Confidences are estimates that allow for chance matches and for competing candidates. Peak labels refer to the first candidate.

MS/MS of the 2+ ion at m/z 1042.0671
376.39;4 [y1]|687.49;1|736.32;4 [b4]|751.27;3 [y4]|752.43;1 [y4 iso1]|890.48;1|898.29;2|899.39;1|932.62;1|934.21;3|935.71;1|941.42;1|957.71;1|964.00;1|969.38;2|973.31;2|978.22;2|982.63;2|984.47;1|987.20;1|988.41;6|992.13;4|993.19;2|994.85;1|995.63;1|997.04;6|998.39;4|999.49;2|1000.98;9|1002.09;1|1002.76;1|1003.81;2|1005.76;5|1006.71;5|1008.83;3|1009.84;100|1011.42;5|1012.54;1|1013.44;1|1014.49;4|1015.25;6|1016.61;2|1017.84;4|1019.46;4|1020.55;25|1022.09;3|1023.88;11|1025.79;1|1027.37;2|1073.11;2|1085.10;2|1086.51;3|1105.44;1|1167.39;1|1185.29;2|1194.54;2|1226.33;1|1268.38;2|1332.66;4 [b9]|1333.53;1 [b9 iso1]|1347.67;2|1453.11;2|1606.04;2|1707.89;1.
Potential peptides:
- (+229.16)-YEVDQQIQVLM(+15.99)DK(+229.16), likely, 80%
- other, long shot, 20%
Measured neutral mass: 2082.120 Da

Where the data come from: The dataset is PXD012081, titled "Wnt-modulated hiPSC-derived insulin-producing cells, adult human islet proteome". The sample was obtained from Homo sapiens. Conditions of this sample: run type: fraction series; material: hiPSC-derived pancreatic endocrine cells and adult pancreatic islets (mixed in TMT pool); extract: basic pH reversed-phase peptide fraction. The proteins were cleaved with trypsin. Recorded with CID fragmentation (instrument: Orbitrap Fusion). Fragment m/z values are accurate only to about 0.5.